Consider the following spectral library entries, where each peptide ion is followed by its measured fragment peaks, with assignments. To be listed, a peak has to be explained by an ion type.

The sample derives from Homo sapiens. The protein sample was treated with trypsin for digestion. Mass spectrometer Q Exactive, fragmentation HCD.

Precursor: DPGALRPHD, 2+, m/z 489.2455
110.072 48 Imm-H
155.082 10 PG internal
185.093 43 a2+
213.088 7 b2+
235.121 8 PH internal
270.108 24 b3+
368.158 13 y3+
398.251 11 GALR internal
431.731 60 y8++
524.252 9 y4+
637.346 39 y5+
708.376 23 y6+
765.403 100 y7+
How sure: almost certain, 99%

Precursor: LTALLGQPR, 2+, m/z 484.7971
101.072 20 Imm-Q
157.134 36 AL-CO internal
158.093 11 y1-NH3+
173.092 22 TA internal
175.119 71 y1+
185.128 22 AL internal
187.144 35 a2+
197.128 84 b2-H2O+
215.139 23 b2+
255.144 70 y2-NH3+
268.165 53 b3-H2O+
272.172 40 y2+
286.177 20 b3+
457.251 94 y4+
570.336 99 y5+
683.419 59 y6+
754.457 100 y7+
855.505 23 y8+
How sure: almost certain, 99%